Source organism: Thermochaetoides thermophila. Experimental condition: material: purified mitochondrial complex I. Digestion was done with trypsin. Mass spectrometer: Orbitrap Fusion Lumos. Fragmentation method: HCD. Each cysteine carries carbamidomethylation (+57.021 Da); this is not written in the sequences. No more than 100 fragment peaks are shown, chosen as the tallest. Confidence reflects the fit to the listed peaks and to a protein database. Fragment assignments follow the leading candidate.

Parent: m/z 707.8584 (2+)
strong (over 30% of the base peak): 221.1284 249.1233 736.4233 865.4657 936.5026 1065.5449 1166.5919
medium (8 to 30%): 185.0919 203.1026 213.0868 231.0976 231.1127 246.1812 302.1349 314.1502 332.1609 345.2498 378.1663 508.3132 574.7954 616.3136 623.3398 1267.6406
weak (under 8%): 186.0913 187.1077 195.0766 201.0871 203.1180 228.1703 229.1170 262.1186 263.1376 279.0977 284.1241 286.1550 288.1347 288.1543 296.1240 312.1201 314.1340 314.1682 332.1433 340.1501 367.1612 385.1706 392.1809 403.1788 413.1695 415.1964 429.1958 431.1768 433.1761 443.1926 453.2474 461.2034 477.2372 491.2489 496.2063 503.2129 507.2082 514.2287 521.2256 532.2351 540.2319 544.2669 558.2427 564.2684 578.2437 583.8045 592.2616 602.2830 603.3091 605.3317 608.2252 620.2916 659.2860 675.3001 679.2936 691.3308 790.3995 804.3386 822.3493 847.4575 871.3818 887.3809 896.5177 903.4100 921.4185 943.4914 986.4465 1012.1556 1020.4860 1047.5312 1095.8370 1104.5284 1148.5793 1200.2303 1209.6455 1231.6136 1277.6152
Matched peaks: 185.0919 (int. TT-18), 201.0871 (int. EA), 203.1026 (int. TT), 213.0868 (int. TE-18), 221.1284 (a2), 228.1703 (y2-18), 229.1170 (int. ID), 231.0976 (int. TE), 231.1127 (b2-18), 246.1812 (y2), 249.1233 (b2), 263.1376 (int. YV), 279.0977 (int. DY), 284.1241 (int. TEA-18), 302.1349 (int. TEA), 314.1340 (int. TTE-18), 314.1682 (int. AEI), 332.1433 (int. TTE), 332.1609 (b3-18), 345.2498 (y3), 378.1663 (int. DYV), 392.1809 (int. IDY), 403.1788 (int. TTEA), 429.1958 (int. AEID), 431.1768 (int. TEAE), 461.2034 (b4-18), 477.2372 (int. DYVV), 491.2489 (int. IDYV), 508.3132 (y4), 521.2256 (int. EIDY), 532.2351 (b5-18), 574.7954 (y10-18^2+), 583.8045 (y10^2+), 605.3317 (y5-18), 623.3398 (y5), 679.2936 (b6), 736.4233 (y6), 847.4575 (y7-18), 865.4657 (y7), 936.5026 (y8), 1047.5312 (y9-18), 1065.5449 (y9), 1148.5793 (y10-18), 1166.5919 (y10), 1267.6406 (y11)
Proposed peptide: FTTEAEIDYVVK
Confidence in the match: 99%
Close rivals: nothing close
PTMs: none
Precursor error: -0.4 ppm
Explained intensity: 78%
Protein match: cysteine desulfurase (CTHT_0051230, G0SDB9)
Residues: 479-490
Organism: Chaetomium thermophilum
Order taken from the database: V11-K12